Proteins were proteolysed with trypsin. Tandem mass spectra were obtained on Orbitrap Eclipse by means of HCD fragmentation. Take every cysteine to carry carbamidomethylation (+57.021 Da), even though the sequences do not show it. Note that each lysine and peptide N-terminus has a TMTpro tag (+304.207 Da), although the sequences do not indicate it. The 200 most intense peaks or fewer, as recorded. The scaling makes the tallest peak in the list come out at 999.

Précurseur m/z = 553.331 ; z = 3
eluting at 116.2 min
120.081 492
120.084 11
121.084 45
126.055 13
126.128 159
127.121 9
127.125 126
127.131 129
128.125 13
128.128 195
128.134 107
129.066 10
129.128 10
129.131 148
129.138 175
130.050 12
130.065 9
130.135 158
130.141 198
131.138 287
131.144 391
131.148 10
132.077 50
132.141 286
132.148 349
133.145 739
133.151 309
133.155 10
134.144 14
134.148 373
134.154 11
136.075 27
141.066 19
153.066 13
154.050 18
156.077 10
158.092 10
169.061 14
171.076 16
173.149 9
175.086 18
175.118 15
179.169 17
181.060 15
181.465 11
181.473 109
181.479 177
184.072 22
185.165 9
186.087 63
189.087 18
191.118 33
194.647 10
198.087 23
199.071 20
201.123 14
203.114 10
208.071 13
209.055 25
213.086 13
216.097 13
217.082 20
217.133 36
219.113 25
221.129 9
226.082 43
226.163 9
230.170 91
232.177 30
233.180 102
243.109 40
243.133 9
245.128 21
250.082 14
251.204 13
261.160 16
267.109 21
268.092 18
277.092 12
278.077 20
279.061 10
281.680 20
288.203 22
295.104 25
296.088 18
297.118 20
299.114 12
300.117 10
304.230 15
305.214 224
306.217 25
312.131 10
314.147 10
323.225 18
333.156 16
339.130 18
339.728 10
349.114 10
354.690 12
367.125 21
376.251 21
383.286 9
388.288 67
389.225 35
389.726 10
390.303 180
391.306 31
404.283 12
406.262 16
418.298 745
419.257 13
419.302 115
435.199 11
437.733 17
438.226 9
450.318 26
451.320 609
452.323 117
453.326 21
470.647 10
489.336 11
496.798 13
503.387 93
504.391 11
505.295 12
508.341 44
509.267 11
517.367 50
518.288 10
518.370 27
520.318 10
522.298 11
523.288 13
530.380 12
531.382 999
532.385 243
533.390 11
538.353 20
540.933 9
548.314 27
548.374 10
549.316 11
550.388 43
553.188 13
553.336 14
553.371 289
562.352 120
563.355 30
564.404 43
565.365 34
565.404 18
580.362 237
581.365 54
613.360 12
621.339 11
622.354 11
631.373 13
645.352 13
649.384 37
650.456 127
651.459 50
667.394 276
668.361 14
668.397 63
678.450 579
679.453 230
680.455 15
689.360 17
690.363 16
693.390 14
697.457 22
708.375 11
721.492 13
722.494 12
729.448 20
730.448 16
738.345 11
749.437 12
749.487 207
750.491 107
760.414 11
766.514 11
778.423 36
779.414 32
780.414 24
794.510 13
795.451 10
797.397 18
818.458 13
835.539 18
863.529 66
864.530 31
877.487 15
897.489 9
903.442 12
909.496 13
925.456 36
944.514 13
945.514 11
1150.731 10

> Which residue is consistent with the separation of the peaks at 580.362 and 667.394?
They sit 87.032 apart, and that matches serine (S) (residue mass 87.032).

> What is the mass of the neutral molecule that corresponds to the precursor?
Mass (neutral) 1656.971 Da, computed as (m/z − 1.00728) × 3.

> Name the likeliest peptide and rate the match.
LLFANQSEK
Estimated probability: 0.99

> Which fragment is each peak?
451.32 is y1, 226.16 is y1++, 580.36 is y2, 667.39 is y3, 795.45 is y4, 909.50 is y5, 418.30 is b1, 531.38 is b2, 678.45 is b3, 749.49 is b4, 863.53 is b5, 562.35 is y2-H2O, 281.68 is y2-H2O++, 649.38 is y3-H2O, 778.42 is y4-NH3, 389.23 is y4-H2O++, 390.30 is a1, 503.39 is a2, 650.46 is a3, 721.49 is a4, 835.54 is a5, 158.09 is internal AN-CO, 186.09 is internal AN, 189.09 is internal SE-CO, 191.12 is internal FA-CO, 198.09 is internal QS-H2O, 199.07 is internal SE-H2O, 216.10 is internal QS, 217.08 is internal SE, 219.11 is internal FA, 243.11 is internal NQ, 261.16 is internal LF, 314.15 is internal ANQ, 333.16 is internal FAN, 120.08 is immonium F, 305.21 is tag ion, 126.13 is reporter, 127.12 is reporter, 127.13 is reporter, 127.13 is reporter, 128.13 is reporter, 128.13 is reporter, 128.13 is reporter, 129.13 is reporter, 129.13 is reporter, 129.14 is reporter, 130.14 is reporter, 130.14 is reporter, 131.14 is reporter, 131.14 is reporter, 131.15 is reporter, 132.14 is reporter, 132.15 is reporter, 133.15 is reporter, 133.15 is reporter, 133.16 is reporter, 134.14 is reporter, 134.15 is reporter, 134.15 is reporter, 121.08 is immonium F isotope, 306.22 is tag ion isotope, 389.73 is y4-H2O++ isotope, 391.31 is a1 isotope, 419.30 is b1 isotope, 452.32 is y1 isotope, 453.33 is y1 2nd isotope, 504.39 is a2 isotope, 532.39 is b2 isotope, 533.39 is b2 2nd isotope, 563.36 is y2-H2O isotope, 581.37 is y2 isotope, 651.46 is a3 isotope, 668.40 is y3 isotope, 679.45 is b3 isotope, 680.46 is b3 2nd isotope, 722.49 is a4 isotope, 750.49 is b4 isotope, 864.53 is b5 isotope

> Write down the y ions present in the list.
y1, y2, y3, y4 and y5.

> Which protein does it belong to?
NADH-cytochrome b5 reductase 3 (Cyb5r3, Q9DCN2, Mus musculus), residues 206 to 214.

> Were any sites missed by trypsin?
Missed cleavages: none.